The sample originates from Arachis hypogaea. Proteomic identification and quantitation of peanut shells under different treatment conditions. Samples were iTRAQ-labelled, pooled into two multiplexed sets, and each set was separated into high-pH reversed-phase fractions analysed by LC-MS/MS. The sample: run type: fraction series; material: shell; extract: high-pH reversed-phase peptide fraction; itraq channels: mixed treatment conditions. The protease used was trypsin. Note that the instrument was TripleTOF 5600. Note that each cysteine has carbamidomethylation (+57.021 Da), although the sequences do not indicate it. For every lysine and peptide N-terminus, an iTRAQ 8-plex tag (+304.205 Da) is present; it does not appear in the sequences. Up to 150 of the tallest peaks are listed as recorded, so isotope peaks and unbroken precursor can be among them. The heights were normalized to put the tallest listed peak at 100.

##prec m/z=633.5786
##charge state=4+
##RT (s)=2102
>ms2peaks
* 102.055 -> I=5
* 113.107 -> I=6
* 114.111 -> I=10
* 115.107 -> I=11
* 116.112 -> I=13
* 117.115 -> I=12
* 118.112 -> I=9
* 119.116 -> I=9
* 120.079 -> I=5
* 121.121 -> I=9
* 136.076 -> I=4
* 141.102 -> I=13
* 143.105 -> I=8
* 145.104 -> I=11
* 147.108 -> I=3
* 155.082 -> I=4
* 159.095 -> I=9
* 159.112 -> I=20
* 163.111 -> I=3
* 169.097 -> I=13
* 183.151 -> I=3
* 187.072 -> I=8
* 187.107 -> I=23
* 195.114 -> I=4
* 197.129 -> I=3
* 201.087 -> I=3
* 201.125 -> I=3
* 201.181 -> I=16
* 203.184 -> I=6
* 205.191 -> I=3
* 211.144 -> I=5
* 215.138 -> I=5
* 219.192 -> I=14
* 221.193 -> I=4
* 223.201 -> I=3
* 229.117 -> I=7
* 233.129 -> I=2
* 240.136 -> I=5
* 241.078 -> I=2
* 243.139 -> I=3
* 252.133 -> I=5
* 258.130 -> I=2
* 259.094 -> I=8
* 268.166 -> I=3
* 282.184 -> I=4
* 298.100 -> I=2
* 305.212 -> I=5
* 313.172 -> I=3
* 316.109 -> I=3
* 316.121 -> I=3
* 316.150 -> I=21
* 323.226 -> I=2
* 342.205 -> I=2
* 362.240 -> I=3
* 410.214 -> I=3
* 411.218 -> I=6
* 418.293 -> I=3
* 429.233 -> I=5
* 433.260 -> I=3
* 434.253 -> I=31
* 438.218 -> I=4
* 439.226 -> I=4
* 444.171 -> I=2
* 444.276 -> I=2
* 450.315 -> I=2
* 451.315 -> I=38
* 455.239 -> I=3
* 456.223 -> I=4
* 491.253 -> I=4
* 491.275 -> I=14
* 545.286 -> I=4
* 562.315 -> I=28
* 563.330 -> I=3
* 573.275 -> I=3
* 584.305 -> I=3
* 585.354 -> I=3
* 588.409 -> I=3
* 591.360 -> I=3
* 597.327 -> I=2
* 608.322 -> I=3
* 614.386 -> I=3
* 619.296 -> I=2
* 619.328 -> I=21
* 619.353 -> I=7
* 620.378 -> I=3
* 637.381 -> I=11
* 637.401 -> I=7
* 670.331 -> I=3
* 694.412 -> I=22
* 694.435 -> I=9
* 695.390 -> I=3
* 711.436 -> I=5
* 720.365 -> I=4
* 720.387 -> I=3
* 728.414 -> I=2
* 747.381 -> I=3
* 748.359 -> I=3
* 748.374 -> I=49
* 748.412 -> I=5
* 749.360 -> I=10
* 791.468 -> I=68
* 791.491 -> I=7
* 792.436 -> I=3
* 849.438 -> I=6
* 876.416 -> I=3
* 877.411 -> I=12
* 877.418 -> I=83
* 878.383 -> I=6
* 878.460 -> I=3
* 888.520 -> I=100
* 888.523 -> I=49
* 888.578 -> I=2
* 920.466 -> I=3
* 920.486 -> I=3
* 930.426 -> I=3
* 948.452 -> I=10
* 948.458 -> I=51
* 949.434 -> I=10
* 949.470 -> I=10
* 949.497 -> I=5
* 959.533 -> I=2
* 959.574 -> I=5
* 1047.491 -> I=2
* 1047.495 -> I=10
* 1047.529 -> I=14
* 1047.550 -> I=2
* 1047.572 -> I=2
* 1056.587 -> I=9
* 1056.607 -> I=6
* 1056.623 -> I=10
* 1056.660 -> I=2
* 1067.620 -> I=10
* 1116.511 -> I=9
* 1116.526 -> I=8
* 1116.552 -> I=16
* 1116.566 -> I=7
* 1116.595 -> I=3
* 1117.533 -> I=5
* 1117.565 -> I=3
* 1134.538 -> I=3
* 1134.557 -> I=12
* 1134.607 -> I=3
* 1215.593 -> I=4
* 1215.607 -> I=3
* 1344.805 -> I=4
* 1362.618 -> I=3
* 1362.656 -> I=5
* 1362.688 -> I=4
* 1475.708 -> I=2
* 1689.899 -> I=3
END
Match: EGAGEEAVSVELPAPPGWK
Estimated confidence: very high
Precursor mass error: -26.7 ppm | Intensity explained: 61% | Cleavages seen: 17 of 18 | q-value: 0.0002 | Observed mass: 2530.285 Da
Peak annotations:
102.06  immonium E
113.11  reporter
114.11  reporter
115.11  reporter
116.11  reporter
117.12  reporter
118.11  reporter
119.12  reporter
121.12  reporter
141.10  int(PA-CO)
155.08  int(PG)
159.10  immonium W
159.11  int(VS-CO)
169.10  int(PA)
183.15  int(LP-CO)
187.07  int(GE)
187.11  int(VS)
195.11  int(PP)
201.09  int(EA)
201.13  int(VE-CO)
211.14  int(LP)
229.12  int(VE)
241.08  int(EE-H2O)
252.13  int(PPG)
259.09  int(EE)
282.18  int(LPA)
298.10  int(GEE-H2O)
305.21  cleaved tag
316.11  int(GEE)
316.15  int(SVE)
342.21  int(VEL)
411.22  int(ELPA)
429.23  int(SVEL)
434.25  b1
438.22  int(PPGW)
451.32  y1
491.28  b2
562.32  b3
585.35  y8²⁺
619.33  b4
620.38  y2-NH3
637.40  y2
694.41  y3
720.39  a5
748.37  b5
791.47  y4
877.42  b6
888.52  y5
920.47  a7
930.43  b7-H2O
948.46  b7
949.47  b7 M+1
959.57  y6
1047.53  b8
1056.61  y7
1116.55  b9-H2O
1134.56  b9
1215.61  b10-H2O
1362.66  b11